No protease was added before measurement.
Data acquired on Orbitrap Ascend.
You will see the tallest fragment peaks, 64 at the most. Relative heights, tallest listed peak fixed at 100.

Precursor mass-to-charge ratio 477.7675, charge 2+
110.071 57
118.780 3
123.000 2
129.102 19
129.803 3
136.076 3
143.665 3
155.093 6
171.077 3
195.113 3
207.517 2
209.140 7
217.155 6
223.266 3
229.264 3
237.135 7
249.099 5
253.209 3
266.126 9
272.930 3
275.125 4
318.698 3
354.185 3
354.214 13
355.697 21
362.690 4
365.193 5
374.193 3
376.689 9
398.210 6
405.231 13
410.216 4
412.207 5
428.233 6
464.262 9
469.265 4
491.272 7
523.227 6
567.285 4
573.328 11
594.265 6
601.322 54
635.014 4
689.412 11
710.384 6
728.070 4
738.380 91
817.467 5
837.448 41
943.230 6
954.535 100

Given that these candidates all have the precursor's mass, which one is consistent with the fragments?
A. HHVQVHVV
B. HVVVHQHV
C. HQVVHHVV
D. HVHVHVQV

C, peptide HQVVHHVV. b and y ions matched to peaks: 8 for A, 3 for B, 11 for C and 4 for D.

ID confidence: 0.99
Marked peaks: 110.071 is H immonium; 209.140 is int(VH-CO); 217.155 is y(2); 237.135 is int(VH); 249.099 is b(2)-NH3; 266.126 is b(2); 275.125 is int(HH); 354.214 is y(3); 365.193 is b(3); 374.193 is int(VHH); 464.262 is b(4); 491.272 is y(4); 573.328 is a(5); 601.322 is b(5); 689.412 is y(6); 710.384 is a(6); 738.380 is b(6); 817.467 is y(7); 837.448 is b(7)